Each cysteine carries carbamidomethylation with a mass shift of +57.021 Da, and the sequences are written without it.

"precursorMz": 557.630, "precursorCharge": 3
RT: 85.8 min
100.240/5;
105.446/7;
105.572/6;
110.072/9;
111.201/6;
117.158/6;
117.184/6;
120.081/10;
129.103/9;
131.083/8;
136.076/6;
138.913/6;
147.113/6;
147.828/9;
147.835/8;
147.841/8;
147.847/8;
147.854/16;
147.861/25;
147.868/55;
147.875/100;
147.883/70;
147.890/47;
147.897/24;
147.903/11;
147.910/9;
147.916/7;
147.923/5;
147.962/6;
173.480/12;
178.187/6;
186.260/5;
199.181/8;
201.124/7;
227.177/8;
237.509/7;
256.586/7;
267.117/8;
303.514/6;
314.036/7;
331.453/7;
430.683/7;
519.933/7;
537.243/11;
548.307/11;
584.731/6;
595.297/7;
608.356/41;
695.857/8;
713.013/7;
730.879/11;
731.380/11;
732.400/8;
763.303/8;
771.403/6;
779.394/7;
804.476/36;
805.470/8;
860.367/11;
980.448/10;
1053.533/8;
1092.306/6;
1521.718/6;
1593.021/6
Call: LPASLHFEDISAATAK 90%
Molecular formula: C75H119N19O24
Matched intensity: 11%
Bond coverage: 5 of 15
From protein: aminomethyltransferase (gcvT, Q72BF2)
Order not shown by the fragments: A3-L5, H6-I10, S11-A15
Marked peaks: 110.072 imm H, 120.081 imm F, 129.103 y1-H2O, 147.113 y1, 201.124 y2-NH3, 519.933 y15 3+, 548.307 y6, 595.297 y11 2+, 730.879 y14 2+, 731.380 y14 2+ isotope, 779.394 y15 2+

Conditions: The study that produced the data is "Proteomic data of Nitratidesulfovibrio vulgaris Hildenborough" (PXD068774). The specimen is from Nitratidesulfovibrio vulgaris str. Hildenborough. Sample details: strain: Hildenborough DSM 644; material: whole cell pellet; treatment: no sulfamethoxazole; dose: 0 µM; medium: hydrogen, acetate, sulfate; time: day 31, late stationary phase; extract: tryptic digest of crude extract. Cleaved with trypsin. Instrument used: Orbitrap Fusion. Fragmentation used: HCD.